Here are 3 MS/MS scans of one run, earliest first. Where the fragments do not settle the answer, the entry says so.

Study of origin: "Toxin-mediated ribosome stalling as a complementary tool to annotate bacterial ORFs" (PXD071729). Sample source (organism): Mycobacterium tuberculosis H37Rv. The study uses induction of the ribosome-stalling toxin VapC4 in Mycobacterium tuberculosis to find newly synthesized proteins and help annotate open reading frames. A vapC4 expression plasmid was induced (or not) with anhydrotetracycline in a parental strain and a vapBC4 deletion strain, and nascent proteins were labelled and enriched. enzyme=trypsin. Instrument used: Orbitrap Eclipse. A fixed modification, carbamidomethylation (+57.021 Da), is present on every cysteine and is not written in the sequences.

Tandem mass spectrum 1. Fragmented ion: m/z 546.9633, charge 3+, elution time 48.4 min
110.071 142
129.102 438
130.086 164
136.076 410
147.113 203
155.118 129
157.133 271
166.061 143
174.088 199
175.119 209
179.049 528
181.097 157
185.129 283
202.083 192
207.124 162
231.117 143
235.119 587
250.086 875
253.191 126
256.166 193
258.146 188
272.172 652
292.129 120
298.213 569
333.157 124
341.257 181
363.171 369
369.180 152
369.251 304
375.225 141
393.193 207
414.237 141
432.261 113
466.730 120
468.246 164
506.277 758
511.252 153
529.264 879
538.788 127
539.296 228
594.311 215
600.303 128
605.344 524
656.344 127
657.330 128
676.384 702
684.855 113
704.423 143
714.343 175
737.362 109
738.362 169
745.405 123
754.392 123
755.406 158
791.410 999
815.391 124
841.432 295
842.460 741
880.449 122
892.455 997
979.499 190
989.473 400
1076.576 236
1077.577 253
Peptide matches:
1. VGVAATGGALSTNGHAVR picked at isotope +1 [0.85]
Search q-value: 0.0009 | From protein: Holliday junction branch migration complex subunit RuvA (ruvA, P9WGW3) | Order not shown by the fragments: V1-V3, A5-L10, T12-V17
Labelled peaks: H immonium 110.071; a2 129.102; y1 175.119; b3 256.166; y14^2+ 656.344; y7-NH3 737.362; y7-NH3 13C 738.362; y7 754.392; y8 841.432

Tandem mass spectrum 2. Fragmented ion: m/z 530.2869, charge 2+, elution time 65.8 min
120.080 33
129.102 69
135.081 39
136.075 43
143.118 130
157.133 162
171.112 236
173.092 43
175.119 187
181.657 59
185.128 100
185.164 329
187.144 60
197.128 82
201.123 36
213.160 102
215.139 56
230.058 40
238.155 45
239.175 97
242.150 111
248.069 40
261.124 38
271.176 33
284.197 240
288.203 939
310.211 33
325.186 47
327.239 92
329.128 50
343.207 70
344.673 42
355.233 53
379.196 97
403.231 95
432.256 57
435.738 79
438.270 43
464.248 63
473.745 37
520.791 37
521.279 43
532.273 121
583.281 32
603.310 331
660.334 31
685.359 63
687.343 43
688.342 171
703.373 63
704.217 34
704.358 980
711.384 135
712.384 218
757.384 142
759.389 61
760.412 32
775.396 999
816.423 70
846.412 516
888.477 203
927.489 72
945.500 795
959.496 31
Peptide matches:
1. VISAPEWTR picked at isotope +1 [0.80]
Labelled peaks: y1 175.119; a2 185.164; b2 213.160; y5^2+ 344.673; prec-NH3^2+ 521.279; y5 688.342; y6 759.389; y7 846.412; y8 959.496

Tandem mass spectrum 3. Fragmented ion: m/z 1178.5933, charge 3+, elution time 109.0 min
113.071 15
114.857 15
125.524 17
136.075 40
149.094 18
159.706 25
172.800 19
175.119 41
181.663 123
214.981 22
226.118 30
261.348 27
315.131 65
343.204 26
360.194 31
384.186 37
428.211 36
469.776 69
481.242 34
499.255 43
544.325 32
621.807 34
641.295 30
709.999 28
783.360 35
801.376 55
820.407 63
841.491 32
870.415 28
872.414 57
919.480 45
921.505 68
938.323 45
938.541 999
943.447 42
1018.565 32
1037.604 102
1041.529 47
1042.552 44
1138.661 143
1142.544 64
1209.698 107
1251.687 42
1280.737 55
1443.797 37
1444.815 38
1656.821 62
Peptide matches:
1. ATAASAEQAAAQAVAAANAYESAYAATVPPTVIAANR picked at isotope +1 [0.90]
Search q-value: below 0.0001 | From protein: PPE family protein PPE9 (PPE9, L0T6B3) | Order not shown by the fragments: A1-A9, Q12-A13, V14-A23, P30-V32, I33-N36
Labelled peaks: Y immonium 136.075; y1 175.119; b3-H2O 226.118; b5-H2O 384.186; y9^2+ 469.776; y5 544.325; b9-H2O 783.360; b9 801.376; y8 841.491; b10 872.414; y9 938.541; b11 943.447; y10 1037.604; y11 1138.661; b13 1142.544; y12 1209.698; y13 1280.737; y14 1443.797